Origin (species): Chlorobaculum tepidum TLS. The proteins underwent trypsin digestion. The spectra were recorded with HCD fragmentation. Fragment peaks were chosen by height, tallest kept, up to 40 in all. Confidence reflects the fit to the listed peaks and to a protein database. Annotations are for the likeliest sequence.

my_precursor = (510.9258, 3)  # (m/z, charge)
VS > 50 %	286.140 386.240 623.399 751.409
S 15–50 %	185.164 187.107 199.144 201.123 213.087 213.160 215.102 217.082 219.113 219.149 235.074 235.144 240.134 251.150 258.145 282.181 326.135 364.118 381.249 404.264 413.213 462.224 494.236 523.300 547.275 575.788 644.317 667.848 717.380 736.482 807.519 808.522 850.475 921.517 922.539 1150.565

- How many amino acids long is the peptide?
  It contains 14 residues.

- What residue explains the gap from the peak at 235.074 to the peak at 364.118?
  That is a gap of 129.044, so it matches glutamate (E) (residue mass 129.043).

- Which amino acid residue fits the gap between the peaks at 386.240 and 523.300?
  The match is histidine (H): gap 137.060, residue mass 137.059.

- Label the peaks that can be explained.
  y4 386.240; y5 +H 523.300; y7 +DI 751.409; y8 +V 850.475; y9 +A 921.517; b2 +M(+15.99)S 235.074; b3 +E 364.118; y2-NH3 201.123; internal PAA 240.134; internal AVD 286.140

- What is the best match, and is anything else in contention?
  M(+15.99)SEVFAVDIHPAAK
Confidence: very strong, 99%
Alternatives: none in contention